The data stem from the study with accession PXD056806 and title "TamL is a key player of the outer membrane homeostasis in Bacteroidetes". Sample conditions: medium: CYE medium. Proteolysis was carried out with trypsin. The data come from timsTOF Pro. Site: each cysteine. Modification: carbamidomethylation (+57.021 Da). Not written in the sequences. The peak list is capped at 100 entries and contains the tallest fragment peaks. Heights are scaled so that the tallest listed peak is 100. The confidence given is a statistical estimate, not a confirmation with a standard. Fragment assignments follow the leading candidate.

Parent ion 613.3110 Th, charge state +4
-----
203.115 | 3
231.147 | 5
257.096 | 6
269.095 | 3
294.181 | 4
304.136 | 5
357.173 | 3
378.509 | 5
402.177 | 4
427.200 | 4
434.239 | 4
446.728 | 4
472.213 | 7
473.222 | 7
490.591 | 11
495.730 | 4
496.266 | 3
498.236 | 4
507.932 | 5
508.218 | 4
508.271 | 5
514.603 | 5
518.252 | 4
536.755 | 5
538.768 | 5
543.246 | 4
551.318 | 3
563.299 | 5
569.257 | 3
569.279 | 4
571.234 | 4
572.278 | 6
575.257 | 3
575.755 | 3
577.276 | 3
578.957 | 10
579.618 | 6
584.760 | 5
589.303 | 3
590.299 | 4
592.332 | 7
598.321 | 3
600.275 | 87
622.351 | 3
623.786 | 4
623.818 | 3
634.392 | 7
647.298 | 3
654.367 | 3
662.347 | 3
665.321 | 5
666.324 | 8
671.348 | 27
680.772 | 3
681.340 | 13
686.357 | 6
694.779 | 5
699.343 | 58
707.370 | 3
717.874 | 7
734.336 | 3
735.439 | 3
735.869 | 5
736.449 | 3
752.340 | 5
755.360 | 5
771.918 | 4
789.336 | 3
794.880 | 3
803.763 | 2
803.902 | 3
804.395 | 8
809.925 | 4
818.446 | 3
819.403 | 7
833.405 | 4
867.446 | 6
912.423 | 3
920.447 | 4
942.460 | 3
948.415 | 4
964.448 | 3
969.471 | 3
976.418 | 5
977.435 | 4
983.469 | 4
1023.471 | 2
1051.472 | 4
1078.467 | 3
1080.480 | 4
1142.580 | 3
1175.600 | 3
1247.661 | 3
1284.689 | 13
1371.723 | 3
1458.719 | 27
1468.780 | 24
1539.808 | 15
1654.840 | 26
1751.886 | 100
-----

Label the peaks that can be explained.
y2 +FK (294.181); y6 (634.392); y7 +T (735.439); y11 (1284.689); y12 +S (1371.723); y12^2 (686.357); y13 +P (1468.780); y14 +A (1539.808); y15 +D (1654.840); y16 +P (1751.886); b4 (472.213); b5 +A (543.246); b6 +G (600.275); b7 +V (699.343); y15-17^2 (819.403); y16-18^2 (867.446); b7-18 (681.340); b10-18 (964.448); b12-17^2 (575.257); a6 (572.278); a7 (671.348); PSHFQH internal (734.336); b12-17^2 M+1 (575.755)

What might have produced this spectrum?
REDAAGVPDAPSHFQHTAGLVFK
Match probability: 0.99
Other candidates: none

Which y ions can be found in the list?
y2, y6, y7, y11, y12, y13, y14, y15 and y16.

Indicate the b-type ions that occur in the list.
b4, b5, b6 and b7.

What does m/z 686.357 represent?
mz=686.357; ion=y12^2; description=the last 12 residues (SHFQHTAGLVFK), charge 2+

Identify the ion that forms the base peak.
That's y16 at m/z 1751.886, in other words the last 16 residues (PDAPSHFQHTAGLVFK), charge 1+.